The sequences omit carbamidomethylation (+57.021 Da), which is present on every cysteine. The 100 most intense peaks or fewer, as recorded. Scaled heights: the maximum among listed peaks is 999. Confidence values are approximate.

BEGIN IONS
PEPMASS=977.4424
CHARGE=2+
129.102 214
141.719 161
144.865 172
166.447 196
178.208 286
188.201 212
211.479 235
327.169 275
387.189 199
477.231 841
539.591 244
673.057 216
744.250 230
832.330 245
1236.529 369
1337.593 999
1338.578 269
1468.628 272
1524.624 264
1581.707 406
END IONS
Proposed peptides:
1) ESGVLMTGDMVDEIGTDGK: 90%
PTMs: none
Formula: C79H132N20O33S2
Calculated mass: 1952.8707 Da
Precursor mass error: -0.2 ppm
Explained intensity: 52%
Bond coverage: 5 of 18
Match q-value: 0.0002
Protein match: Delta(24)-sterol reductase (LOC113498100, A0A7E5VZP0)
Residues: 263-281
Species: Trichoplusia ni
Neutral mass: 1952.870 Da
Stretches of unproven order: E1-V4, G8-I14, G15-K19
Assigned peaks: [(477.231, "y5"), (1236.529, "y12"), (1337.593, "y13"), (1468.628, "y14"), (1581.707, "y15"), (129.102, "y1-H2O"), (387.189, "internal IGTD")]

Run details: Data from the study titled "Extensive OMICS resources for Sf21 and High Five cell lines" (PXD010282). Species in the dataset: Spodoptera frugiperda and Trichoplusia ni. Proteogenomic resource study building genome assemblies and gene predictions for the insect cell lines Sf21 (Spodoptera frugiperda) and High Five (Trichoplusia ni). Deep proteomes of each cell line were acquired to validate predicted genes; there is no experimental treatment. Recorded for this sample: strain: High Five; material: cells; extract: tryptic peptides, high pH reversed-phase prefractionated; method: MaxQuant Andromeda peak list, HCD FTMS. The protein sample was treated with trypsin for digestion. Peaks come from MaxQuant's processed lists, in which most multiply charged fragments are given as 1+.